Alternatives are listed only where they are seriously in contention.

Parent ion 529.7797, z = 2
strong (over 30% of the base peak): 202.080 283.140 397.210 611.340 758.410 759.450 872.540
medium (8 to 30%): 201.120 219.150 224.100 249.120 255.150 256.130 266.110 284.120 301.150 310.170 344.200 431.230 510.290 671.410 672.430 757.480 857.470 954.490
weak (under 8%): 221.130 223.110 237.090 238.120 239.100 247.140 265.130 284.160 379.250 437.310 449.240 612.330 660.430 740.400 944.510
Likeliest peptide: NSVFTISYK
P(correct): 0.99
PTMs: none
Chemical formula: C49H75N11O15
Calculated mass: 1057.5444 Da
Intensity explained: 57%
Cleavages seen: 7 of 8
Protein's organism: Rattus norvegicus
Assigned peaks: 758.410 -> y6, 397.210 -> y3, 611.340 -> y5, 202.080 -> b2, 283.140 -> b3-18, 310.170 -> y2, 510.290 -> y4, 857.470 -> y7, 301.150 -> b3, 284.120 -> b3-17, 449.240 -> int FTIS, 944.510 -> y8, 740.400 -> y6-18, 247.140 -> y4-17^2+

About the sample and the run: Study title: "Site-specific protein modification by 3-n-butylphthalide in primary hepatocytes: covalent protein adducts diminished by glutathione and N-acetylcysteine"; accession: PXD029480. Sample origin: Rattus norvegicus. The peptides result from digestion with trypsin. What were the spectra measured on? Q Exactive HF-X.